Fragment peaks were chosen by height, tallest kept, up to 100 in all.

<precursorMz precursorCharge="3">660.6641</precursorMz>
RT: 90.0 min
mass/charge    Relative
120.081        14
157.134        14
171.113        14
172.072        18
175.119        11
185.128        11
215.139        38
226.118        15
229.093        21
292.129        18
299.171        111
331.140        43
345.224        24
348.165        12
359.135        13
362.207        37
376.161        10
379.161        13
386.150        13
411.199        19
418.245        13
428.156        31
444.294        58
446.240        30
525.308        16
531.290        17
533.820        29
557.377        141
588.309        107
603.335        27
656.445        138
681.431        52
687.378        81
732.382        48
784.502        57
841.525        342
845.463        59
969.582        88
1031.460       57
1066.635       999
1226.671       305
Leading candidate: (carb)-QGFSYQC(cam)PQGQVIVAVR
Probability: 90%
Mods: carbamylation on the N-terminus and carbamidomethylation on C7 | Molecular formula: C86H134N26O26S | Share of listed intensity explained: 75% | Bonds covered: 13 of 16 | Observed mass: 1978.970 Da | Order not fixed by the main ion series: S4-Q6, A15-V16
Ion assignments: 175.119: y(1) +R, 345.224: y(3) +AV, 444.294: y(4) +V, 557.377: y(5) +I, 656.445: y(6) +V, 784.502: y(7) +Q, 841.525: y(8) +G, 969.582: y(9) +Q, 1066.635: y(10) +P, 533.820: y(10) 2+, 1226.671: y(11) +C(cam), 172.072: b(1) +(carb)-Q, 229.093: b(2) +G, 376.161: b(3) +F, 525.308: y(10)-NH3 2+, 359.135: b(3)-NH3, 348.165: a(3), 171.113: int. VA, 226.118: int. PQ, 292.129: int. YQ, 379.161: int. SYQ, 386.150: int. QC(cam)P, 411.199: int. PQGQ, 120.081: F immonium

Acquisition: The material is from Homo sapiens. Decellularized tissue sections; ECM enriched, solubilized in 8 M urea, reduced, alkylated, Lys-C and trypsin digested; label-free nanoUPLC-MS/MS (Orbitrap), Mascot search. Experimental condition: clinical group: ovarian cancer metastasis; extract: ECM enrichment, urea solubilization, trypsin digest. The digestion used trypsin. Acquired on Q Exactive.